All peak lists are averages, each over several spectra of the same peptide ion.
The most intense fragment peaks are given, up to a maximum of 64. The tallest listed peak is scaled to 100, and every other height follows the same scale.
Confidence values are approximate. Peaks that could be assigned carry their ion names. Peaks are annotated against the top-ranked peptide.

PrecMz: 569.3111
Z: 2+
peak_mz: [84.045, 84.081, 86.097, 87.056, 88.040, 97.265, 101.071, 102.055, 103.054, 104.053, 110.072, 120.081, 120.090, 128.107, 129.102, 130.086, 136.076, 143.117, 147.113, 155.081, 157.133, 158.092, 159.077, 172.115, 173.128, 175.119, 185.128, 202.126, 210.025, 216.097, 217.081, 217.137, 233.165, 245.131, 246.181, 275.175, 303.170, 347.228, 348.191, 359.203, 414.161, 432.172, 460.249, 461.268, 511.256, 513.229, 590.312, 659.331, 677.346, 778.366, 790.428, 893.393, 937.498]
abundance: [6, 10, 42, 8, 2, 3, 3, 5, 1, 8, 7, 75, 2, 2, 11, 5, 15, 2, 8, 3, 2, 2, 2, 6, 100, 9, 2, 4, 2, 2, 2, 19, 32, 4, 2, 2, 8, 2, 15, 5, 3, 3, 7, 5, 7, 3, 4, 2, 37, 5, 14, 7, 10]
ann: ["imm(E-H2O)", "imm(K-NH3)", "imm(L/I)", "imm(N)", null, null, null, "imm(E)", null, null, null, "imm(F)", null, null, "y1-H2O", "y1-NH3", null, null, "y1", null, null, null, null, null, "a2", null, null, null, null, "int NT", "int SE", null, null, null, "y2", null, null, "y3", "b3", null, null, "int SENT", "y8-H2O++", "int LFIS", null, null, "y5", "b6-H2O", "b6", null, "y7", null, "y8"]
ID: SLFISENTVK
Probability correct: 99%
Competing matches: none close
Protein's organism: Escherichia coli

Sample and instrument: The biological source of the sample is Escherichia coli. Fragmentation mode: HCD.